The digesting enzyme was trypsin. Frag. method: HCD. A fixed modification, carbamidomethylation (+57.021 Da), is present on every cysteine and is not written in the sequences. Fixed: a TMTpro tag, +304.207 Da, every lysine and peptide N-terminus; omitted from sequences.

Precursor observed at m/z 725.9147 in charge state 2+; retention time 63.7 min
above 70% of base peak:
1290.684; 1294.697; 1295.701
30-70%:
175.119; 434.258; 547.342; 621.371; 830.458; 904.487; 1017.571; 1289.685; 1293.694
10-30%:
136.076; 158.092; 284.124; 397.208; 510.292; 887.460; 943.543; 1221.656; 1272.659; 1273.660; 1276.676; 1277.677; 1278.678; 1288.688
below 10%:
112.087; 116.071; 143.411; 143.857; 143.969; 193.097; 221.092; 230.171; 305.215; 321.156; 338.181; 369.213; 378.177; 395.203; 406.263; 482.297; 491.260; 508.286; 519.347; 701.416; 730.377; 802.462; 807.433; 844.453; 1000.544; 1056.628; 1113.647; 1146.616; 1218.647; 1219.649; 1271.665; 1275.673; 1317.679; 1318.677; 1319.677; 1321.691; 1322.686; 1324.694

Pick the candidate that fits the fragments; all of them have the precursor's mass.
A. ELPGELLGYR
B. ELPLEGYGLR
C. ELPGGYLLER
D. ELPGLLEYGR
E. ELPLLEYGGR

Option A, ELPGELLGYR.

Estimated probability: 0.99
Ion assignments:
* 112.09 = imm. R-NH3
* 136.08 = imm. Y
* 158.09 = y1-NH3
* 175.12 = y1
* 284.12 = int PGE
* 305.22 = tag ion
* 321.16 = y2-NH3
* 338.18 = y2
* 378.18 = y3-NH3
* 395.20 = y3
* 397.21 = int LPGE
* 406.26 = a1
* 434.26 = b1
* 491.26 = y4-NH3
* 508.29 = y4
* 510.29 = int PGELL
* 519.35 = a2
* 547.34 = b2
* 621.37 = y5
* 701.42 = b4
* 802.46 = a5
* 807.43 = y7
* 830.46 = b5
* 887.46 = y8-NH3
* 904.49 = y8
* 943.54 = b6
* 1000.54 = y9-NH3
* 1017.57 = y9
* 1056.63 = b7
* 1113.65 = b8